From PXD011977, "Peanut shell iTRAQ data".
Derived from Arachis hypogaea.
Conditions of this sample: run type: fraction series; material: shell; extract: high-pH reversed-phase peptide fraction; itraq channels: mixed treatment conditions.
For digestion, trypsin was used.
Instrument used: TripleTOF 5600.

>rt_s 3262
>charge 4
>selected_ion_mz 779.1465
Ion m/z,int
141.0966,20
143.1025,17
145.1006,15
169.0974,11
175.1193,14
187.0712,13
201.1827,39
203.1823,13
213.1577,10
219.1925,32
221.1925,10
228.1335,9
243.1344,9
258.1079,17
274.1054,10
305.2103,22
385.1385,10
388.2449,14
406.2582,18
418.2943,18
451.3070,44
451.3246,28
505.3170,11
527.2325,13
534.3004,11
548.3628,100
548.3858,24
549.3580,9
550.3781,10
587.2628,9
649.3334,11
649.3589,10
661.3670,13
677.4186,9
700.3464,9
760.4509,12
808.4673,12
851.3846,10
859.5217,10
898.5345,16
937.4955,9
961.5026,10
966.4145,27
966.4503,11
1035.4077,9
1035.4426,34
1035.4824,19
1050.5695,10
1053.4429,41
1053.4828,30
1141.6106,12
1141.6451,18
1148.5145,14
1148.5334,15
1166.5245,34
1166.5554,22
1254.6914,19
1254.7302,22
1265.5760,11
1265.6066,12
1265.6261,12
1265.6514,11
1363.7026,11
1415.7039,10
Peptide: [+304.2054]-TQDSDDSLVVLESGEALLEMEPK[+304.2054]
Assignment confidence: very strong
Modifications: an iTRAQ 8-plex tag on the N-terminus and an iTRAQ 8-plex tag on K23; Chemical formula: C119[13C]14H221N31[15N]2O49S; Theoretical neutral mass: 3112.5947 Da; Mass error: -12.1 ppm; Explained intensity: 34%; Cleavages seen: 12 of 22; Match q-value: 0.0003; Source protein: Isomerase (Ahy_A02g005207, A0A445E614); Protein's organism: Arachis hypogaea
Peaks accounted for: y2 = 548.3628, b7-H2O = 1035.4426, b7 = 1053.4828, y1 = 451.3246, b6 = 966.4145, b8 = 1166.5554, tag ion = 305.2103, b1 = 406.2582, int(GEA) = 258.1079, b8-H2O = 1148.5334, b9 = 1265.6066, y4 = 808.4673, b3 = 649.3334, y6 = 1050.5695, y3 = 677.4186, y5 = 937.4955